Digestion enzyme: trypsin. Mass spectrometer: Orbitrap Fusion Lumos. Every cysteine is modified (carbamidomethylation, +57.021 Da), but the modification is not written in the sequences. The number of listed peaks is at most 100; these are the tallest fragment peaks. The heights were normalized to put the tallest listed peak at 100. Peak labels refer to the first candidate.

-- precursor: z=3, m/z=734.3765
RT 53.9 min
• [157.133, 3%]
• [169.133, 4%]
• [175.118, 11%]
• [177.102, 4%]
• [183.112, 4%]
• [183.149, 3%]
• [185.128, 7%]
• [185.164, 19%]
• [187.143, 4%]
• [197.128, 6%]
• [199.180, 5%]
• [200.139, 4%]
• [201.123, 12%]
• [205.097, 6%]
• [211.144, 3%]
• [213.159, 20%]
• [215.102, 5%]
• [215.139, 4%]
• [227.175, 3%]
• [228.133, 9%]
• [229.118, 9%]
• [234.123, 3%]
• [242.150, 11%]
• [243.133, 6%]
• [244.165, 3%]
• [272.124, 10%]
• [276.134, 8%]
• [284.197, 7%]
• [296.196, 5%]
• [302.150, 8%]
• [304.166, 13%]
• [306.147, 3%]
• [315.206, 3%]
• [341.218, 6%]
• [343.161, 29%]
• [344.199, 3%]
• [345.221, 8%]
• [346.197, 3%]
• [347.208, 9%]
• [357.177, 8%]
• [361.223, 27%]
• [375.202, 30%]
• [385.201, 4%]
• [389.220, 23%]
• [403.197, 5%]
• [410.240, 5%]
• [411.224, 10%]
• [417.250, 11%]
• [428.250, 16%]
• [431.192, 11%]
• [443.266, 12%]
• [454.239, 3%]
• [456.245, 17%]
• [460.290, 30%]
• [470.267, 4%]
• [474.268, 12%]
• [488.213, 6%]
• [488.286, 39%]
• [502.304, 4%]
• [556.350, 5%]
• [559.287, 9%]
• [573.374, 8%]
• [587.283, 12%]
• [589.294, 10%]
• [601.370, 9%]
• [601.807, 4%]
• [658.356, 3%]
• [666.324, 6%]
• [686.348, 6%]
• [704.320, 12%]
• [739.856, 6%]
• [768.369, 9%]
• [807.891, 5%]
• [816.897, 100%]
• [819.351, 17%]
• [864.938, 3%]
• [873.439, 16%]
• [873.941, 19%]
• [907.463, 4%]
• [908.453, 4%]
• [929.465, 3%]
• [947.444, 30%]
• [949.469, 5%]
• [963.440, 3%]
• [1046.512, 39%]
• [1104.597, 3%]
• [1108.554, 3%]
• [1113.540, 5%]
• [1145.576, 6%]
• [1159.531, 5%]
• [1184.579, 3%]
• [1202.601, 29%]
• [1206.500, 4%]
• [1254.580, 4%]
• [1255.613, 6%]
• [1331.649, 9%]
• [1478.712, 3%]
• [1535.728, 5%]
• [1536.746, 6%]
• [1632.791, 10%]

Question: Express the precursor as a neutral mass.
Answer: It is 2200.108 Da, since (m/z − 1.00728) × 3 gives that value.

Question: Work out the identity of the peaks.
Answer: {"175.118": "y1", "200.139": "a3", "228.133": "b3", "272.124": "internal-GVN(+0.98)", "302.150": "internal-PGF", "343.161": "b4", "345.221": "y3", "428.250": "a5", "431.192": "internal-PGFE", "456.245": "b5", "488.213": "internal-PGFEG", "587.283": "internal-PGFEGV", "589.294": "y5", "601.807": "y11^2+", "666.324": "y12^2+", "704.320": "y6", "739.856": "y13^2+", "768.369": "y14^2+", "807.891": "y15-H2O^2+", "816.897": "y15^2+", "819.351": "y7", "873.439": "y16^2+", "873.941": "y16^2+ 13C", "947.444": "y8", "1046.512": "y9", "1145.576": "y10", "1184.579": "y11-H2O", "1202.601": "y11", "1331.649": "y12", "1478.712": "y13", "1535.728": "y14", "1632.791": "y15"}

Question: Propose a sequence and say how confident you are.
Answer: AGVN(+0.98)IIPGFEGVVKN(+0.98)DEDAVR
Confidence in the match: 0.95

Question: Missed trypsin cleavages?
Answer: Cleavage did not occur after K14; the total is 1.

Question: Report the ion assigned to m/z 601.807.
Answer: Ion y11^2+ is the peak at m/z 601.807: the last 11 residues (GVVKNDEDAVR), charge 2+.

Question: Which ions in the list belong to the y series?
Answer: y1, y3, y5, y6, y7, y8, y9, y10, y11, y12, y13, y14, y15 and y16.

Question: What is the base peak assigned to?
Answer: m/z 816.897 is y15^2+: the last 15 residues (PGFEGVVKNDEDAVR), charge 2+.